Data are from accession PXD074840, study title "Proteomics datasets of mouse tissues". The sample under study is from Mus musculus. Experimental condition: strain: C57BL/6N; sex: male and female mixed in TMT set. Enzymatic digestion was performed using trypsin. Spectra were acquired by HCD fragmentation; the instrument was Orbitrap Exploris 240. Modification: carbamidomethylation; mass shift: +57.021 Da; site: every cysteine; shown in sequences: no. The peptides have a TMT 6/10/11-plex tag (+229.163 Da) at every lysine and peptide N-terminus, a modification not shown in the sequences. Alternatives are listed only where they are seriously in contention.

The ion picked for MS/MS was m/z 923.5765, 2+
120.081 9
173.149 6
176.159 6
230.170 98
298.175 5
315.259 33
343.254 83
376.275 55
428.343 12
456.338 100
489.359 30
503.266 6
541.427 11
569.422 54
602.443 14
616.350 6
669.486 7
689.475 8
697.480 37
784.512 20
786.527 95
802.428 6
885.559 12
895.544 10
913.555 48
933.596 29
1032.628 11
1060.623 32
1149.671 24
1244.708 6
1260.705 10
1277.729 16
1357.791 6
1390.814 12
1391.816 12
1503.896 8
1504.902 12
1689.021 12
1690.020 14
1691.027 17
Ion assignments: y1 376.28, y2 489.36, y3 602.44, y4 689.48, y5 786.53, y6 933.60, y8 1149.67, y9 1277.73, y10 1390.81, y11 1503.90, b1 343.25, b2 456.34, b3 569.42, b4 697.48, b5 784.51, b6 913.56, b7 1060.62, b9 1244.71, b10 1357.79, y9-NH3 1260.71, b6-H2O 895.54, a1 315.26, a2 428.34, a3 541.43, a4 669.49, a6 885.56, a7 1032.63, int PSL 298.18, Imm-F 120.08, tag ion 230.17, y10 M+1 1391.82, y11 M+1 1504.90
Peptide: LLIQSEFPSLLK
Probability: 99%
Molecular formula: C82[13C]8H150N16[15N]2O22; Calculated mass: 1845.1381 Da; Matched intensity: 93%; Bond coverage: 11 of 11; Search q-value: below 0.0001; From protein: Protein S100-G (S100g, P97816); Position in protein: 34-45; Protein's organism: Mus musculus; Residues whose order the peaks leave open: none